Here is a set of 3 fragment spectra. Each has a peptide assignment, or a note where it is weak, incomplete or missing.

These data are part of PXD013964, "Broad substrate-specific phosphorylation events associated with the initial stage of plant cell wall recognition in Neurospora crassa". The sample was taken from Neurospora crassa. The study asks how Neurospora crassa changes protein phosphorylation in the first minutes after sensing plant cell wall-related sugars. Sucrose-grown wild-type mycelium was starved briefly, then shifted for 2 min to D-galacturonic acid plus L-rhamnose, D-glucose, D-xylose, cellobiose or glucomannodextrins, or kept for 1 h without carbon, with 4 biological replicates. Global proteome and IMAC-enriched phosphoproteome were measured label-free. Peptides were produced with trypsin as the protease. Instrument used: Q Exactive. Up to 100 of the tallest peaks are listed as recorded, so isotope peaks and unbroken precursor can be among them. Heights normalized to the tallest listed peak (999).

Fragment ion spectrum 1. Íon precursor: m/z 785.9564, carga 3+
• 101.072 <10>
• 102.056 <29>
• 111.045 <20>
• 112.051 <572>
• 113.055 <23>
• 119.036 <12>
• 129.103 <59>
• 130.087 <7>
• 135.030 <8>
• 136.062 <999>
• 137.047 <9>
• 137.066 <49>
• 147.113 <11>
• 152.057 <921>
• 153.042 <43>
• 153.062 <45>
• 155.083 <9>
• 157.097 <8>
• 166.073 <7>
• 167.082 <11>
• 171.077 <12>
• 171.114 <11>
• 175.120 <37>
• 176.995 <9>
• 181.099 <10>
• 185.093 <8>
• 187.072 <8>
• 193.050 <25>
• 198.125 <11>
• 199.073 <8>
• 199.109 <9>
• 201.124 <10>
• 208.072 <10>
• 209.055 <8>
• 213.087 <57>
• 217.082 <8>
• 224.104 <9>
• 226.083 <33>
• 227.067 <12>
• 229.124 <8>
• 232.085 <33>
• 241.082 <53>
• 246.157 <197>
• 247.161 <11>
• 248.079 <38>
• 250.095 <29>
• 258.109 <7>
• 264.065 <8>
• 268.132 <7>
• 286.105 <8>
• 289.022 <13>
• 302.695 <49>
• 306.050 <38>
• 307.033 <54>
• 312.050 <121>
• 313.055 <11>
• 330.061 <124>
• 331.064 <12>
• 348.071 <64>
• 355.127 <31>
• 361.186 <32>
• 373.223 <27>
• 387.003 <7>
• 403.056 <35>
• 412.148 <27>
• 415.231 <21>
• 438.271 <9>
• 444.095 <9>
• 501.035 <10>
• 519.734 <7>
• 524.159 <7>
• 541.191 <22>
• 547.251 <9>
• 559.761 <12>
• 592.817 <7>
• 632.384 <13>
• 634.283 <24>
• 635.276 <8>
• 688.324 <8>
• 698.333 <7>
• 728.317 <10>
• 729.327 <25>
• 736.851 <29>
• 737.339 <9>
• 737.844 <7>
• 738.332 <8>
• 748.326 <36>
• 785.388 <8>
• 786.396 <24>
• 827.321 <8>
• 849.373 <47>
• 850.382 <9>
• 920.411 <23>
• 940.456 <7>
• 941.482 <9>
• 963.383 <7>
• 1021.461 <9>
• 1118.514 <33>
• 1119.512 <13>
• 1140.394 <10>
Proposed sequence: S[Phospho]ENGEANTSTS[Phospho]PTATNSADDAR, 0.50; else S[Phospho]ENGEANTS[Phospho]TSPTATNSADDAR, 0.10; else S[Phospho]ENGEANTST[Phospho]SPTATNSADDAR, 0.10; else S[Phospho]ENGEANT[Phospho]STSPTATNSADDAR, 0.05; else anything else, 0.25
Fragment assignments under the best match: 175.12: y1, 246.16: y2, 361.19: y3, 181.10: y3++, 547.25: y5, 634.28: y6, 748.33: y7, 849.37: y8, 920.41: y9, 1021.46: y10, 1118.51: y11, 559.76: y11++, 199.07: b2-H3PO4, 1140.39: b11-H3PO4, 102.06: E immonium, 247.16: y2 isotope, 850.38: y8 isotope, 1119.51: y11 isotope

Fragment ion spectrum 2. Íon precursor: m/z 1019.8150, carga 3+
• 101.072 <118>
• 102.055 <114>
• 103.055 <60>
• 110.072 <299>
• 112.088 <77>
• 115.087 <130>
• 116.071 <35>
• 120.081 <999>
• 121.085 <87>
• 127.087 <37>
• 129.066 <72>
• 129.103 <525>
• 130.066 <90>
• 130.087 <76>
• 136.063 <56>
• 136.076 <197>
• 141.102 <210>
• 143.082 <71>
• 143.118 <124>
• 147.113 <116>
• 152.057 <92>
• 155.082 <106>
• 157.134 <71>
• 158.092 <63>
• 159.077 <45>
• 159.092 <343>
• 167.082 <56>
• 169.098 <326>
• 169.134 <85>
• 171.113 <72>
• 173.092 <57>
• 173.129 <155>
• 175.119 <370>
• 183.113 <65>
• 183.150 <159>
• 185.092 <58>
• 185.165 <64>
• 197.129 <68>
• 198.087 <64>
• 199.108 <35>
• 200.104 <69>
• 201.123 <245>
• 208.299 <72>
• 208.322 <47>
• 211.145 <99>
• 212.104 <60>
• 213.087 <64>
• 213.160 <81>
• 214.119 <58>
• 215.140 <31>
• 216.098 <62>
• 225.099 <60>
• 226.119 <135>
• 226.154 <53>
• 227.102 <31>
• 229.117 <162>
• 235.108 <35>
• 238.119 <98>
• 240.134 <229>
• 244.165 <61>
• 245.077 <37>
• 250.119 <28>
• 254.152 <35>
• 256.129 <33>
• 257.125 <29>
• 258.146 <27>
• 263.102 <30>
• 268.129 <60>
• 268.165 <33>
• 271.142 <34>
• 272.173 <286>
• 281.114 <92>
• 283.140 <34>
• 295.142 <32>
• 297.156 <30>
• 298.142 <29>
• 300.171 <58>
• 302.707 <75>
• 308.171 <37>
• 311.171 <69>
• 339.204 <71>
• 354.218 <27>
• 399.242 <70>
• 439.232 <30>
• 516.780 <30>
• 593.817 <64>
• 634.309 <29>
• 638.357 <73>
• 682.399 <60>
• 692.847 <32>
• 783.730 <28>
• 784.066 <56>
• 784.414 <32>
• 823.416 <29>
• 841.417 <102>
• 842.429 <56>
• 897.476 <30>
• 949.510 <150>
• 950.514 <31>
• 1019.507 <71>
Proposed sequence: LGHSEFGLPIQSAAPST[Phospho]PGT[Phospho]PVDSTFKR, 0.50; else LGHSEFGLPIQSAAPS[Phospho]TPGT[Phospho]PVDSTFKR, 0.30; else LGHSEFGLPIQS[Phospho]AAPSTPGT[Phospho]PVDSTFKR, 0.05; else anything else, 0.15
Species: Neurospora crassa
Fragment assignments under the best match: 175.12: y1, 638.36: y5, 949.51: y8, 171.11: b2, 308.17: b3, 841.42: b8, 158.09: y1-NH3, 311.17: y5-NH3++, 516.78: y9-H3PO4++, 593.82: y11-H3PO4++, 823.42: b8-H2O, 143.12: a2, 238.12: internal APS-H2O, 240.13: internal AAP, 256.13: internal APS, 268.17: internal GLP, 339.20: internal PIQ, 101.07: Q immonium, 102.06: E immonium, 110.07: H immonium, 112.09: R-NH3 immonium, 120.08: F immonium, 121.09: F immonium isotope, 950.51: y8 isotope

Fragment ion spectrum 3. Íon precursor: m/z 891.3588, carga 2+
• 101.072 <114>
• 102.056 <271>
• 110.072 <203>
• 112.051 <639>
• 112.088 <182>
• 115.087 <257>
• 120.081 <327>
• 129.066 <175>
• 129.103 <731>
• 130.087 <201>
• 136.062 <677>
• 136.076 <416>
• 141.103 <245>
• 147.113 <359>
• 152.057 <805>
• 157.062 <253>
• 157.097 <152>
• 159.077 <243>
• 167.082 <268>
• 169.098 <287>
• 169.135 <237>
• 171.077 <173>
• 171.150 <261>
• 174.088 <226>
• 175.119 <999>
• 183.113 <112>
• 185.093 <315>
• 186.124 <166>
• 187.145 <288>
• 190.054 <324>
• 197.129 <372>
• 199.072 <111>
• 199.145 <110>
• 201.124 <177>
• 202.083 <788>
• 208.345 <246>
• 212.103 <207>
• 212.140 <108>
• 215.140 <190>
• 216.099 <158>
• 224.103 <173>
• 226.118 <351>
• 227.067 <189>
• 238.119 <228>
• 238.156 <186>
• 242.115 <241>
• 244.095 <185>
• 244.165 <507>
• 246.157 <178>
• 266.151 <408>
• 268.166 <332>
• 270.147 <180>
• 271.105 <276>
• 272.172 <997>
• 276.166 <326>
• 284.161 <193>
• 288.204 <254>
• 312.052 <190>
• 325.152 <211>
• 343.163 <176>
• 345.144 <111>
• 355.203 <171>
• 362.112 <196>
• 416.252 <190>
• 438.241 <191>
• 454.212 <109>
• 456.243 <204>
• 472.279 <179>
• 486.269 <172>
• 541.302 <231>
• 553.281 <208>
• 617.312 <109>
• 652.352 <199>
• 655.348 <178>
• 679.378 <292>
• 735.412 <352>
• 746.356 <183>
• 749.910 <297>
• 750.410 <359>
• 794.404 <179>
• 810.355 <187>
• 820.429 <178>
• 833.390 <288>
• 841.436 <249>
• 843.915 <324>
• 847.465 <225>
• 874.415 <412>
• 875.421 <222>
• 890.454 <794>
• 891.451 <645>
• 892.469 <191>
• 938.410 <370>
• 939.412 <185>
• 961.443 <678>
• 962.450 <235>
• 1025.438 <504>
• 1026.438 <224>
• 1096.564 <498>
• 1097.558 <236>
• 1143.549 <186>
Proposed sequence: NSS[Phospho]STSLSGAEMM[Oxidation]DRL, 0.25; else NSSS[Phospho]TSLSGAEMM[Oxidation]DRL, 0.25; else NSSST[Phospho]SLSGAEMM[Oxidation]DRL, 0.20; else NSSSTS[Phospho]LSGAEMM[Oxidation]DRL, 0.15; else anything else, 0.15
Species: Neurospora crassa
Fragment assignments under the best match: 288.20: y2, 810.36: y6, 938.41: y8, 1025.44: y9, 202.08: b2, 486.27: y4-CH4SO, 617.31: y5-CH4SO, 746.36: y6-CH4SO, 874.42: y8-CH4SO, 961.44: y9-CH4SO, 271.11: b3-H3PO4, 174.09: a2, 102.06: E immonium, 112.09: R-NH3 immonium, 875.42: y8-CH4SO isotope, 939.41: y8 isotope, 962.45: y9-CH4SO isotope, 1026.44: y9 isotope